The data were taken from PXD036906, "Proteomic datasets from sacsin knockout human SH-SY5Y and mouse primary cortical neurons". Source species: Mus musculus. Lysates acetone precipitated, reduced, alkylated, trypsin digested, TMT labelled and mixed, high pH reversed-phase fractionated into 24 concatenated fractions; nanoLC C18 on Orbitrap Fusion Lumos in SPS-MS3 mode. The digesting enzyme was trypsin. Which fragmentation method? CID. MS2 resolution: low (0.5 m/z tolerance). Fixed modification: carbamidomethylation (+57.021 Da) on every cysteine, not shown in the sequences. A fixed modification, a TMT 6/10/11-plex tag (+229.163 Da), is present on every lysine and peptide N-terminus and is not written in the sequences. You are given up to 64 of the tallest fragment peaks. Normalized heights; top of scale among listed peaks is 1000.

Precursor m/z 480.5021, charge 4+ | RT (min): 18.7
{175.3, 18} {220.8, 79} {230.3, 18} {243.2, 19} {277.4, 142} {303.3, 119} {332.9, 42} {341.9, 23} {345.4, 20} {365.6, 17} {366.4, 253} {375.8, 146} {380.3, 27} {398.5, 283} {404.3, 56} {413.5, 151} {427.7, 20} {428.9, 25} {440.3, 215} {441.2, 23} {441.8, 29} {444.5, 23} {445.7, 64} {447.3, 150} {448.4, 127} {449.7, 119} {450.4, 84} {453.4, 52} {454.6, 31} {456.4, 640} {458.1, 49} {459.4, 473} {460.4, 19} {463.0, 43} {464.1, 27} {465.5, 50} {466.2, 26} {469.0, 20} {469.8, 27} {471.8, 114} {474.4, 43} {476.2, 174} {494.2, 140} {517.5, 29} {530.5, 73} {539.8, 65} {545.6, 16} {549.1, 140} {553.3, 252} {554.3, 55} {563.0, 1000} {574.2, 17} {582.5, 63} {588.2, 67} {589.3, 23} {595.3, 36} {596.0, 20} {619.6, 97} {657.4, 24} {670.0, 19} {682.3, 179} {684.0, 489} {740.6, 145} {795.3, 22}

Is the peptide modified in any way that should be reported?
None.

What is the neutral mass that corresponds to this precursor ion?
Take the m/z, subtract 1.00728, multiply what remains by 4, and you get 1917.979 Da.

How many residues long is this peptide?
Length: 13 residues.

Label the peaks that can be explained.
277.4 y4^2; 303.3 y2; 375.8 b7^3; 398.5 y6^2; 413.5 b8^3; 440.3 y3; 441.2 y3 M+1; 456.4 b9^3; 476.2 parent-H2O^4; 494.2 b6^2 or b10^3; 553.3 y4; 554.3 y4 M+1; 563.0 b7^2; 595.3 y9^2; 619.6 b8^2; 682.3 y5; 684.0 b9^2; 740.6 b10^2; 795.3 y6

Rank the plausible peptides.
SQERPCHLELHQR
Certainty: 99%

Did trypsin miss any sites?
No site was missed.

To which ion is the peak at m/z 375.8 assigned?
The ion observed at m/z 375.8 is b7^3. It represents the first 7 residues (SQERPCH), charge 3+.